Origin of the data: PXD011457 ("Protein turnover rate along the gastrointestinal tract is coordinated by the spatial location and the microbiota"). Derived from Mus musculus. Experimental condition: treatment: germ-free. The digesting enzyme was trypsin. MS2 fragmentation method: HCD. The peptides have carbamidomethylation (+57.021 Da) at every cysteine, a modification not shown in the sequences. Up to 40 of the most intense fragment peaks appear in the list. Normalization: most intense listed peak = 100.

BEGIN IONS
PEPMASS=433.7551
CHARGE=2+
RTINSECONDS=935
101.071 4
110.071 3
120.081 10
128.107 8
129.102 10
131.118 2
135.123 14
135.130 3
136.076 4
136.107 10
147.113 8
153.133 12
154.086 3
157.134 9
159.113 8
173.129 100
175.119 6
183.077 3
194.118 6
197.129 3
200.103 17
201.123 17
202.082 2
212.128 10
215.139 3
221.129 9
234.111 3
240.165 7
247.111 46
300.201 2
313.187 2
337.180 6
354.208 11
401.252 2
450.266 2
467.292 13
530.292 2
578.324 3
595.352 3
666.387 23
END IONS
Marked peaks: Imm-Q = 101.071 | y1-H2O+ = 135.123 | y1-NH3+ = 136.107 | y1+ = 153.133 | a2+ = 173.129 | int(AQ) = 200.103 | b2+ = 201.123 | int(NS) = 202.082 | y2+ = 240.165 | int(IAQ) = 313.187 | y3-NH3+ = 337.180 | y3+ = 354.208 | y4-NH3+ = 450.266 | y4+ = 467.292 | y5-NH3+ = 578.324 | y5+ = 595.352 | y6+ = 666.387
Best candidate: SIAQLNSK(+6.02) - 0.99
Mods: a heavy SILAC label on K8
Theoretical neutral mass: 865.4965 Da
Explained intensity: 60%
Bonds covered: 6 of 7
Source protein: Neprilysin (Mme, Q61391)
Location: 187-194
Protein's organism: Mus musculus